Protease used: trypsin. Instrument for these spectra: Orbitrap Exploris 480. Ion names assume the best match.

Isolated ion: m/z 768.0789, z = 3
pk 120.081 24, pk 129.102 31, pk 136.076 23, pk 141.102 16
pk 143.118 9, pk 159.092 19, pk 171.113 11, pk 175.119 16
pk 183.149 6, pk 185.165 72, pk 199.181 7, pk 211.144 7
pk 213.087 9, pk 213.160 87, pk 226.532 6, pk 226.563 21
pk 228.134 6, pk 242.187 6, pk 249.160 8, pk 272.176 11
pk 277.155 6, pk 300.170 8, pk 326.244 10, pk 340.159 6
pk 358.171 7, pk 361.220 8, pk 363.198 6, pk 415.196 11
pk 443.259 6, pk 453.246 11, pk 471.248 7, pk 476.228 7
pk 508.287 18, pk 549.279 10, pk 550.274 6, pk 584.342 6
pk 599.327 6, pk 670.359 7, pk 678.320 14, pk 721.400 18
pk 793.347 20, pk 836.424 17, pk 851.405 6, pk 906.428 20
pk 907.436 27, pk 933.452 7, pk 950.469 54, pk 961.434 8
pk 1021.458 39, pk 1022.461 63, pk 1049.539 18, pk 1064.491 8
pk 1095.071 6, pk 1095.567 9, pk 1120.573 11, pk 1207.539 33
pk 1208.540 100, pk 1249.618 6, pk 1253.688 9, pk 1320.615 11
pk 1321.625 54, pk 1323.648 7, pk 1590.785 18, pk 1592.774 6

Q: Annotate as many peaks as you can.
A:
imm(F)	120.081
a2	143.118
b2	171.113
y1	175.119
b3	228.134
y3	361.220
b6-18	453.246
y4	508.287
b7	584.342
y6	721.400
y7	836.424
y8-17	933.452
y8	950.469
y9	1049.539
y21^2+	1095.071
y21^2+ 13C	1095.567
y10	1120.573
y11	1249.618
b13	1253.688
y14	1590.785

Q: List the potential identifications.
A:
1) IGGGSVLKPLMEAVNDNVFSVR (confidence 0.99)

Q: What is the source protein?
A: HEAT repeat-containing protein (Ferpe_1712, H9UE25), residues 1383 to 1404.

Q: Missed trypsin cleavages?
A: No site was missed.

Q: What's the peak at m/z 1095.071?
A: What appears at m/z 1095.071 is y21^2+, namely the last 21 residues (GGGSVLKPLMEAVNDNVFSVR), charge 2+.

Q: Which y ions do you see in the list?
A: y1, y3, y4, y6, y7, y8, y9, y10, y11, y14 and y21.